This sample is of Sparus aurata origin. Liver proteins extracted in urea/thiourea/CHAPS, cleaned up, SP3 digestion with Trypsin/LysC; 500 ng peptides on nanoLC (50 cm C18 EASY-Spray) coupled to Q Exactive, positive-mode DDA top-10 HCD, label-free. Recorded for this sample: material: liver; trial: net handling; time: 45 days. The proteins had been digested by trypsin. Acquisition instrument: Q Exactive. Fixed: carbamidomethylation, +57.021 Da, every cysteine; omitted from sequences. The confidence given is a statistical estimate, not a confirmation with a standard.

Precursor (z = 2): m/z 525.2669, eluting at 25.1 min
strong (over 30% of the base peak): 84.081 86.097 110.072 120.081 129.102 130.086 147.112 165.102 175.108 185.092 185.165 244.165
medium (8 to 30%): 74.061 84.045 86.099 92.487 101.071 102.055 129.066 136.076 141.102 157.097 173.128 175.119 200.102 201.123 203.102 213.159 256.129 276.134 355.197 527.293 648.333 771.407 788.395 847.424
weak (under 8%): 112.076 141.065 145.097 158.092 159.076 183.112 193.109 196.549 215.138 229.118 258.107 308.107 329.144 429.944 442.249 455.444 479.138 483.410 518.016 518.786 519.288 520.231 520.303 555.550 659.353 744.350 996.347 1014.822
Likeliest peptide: TTAQEFQPK
Assignment confidence: very high, 99%
Modifications: none
Calculated monoisotopic mass: 1048.5189 Da
Matched intensity: 46%
Protein: Uncharacterized protein (A0A671YKG0)
Protein positions: 456-464
Taxon: Sparus aurata
Neutral mass: 1048.519 Da
Residues the ladder does not order: A3-Q4, F6-Q7
Labelled peaks: y1 at 147.112, y2 at 244.165, y4 at 519.288, y5 at 648.333, y7 at 847.424, b2 at 203.102, y1-H2O at 129.102, y1-NH3 at 130.086, y3-NH3 at 355.197, b2-H2O at 185.092, b3-H2O at 256.129, a1 at 74.061, a2 at 175.108, int. AQE at 329.144, imm. E-H2O at 84.045, imm. K-NH3 at 84.081, imm. Q at 101.071, imm. E at 102.055, imm. F at 120.081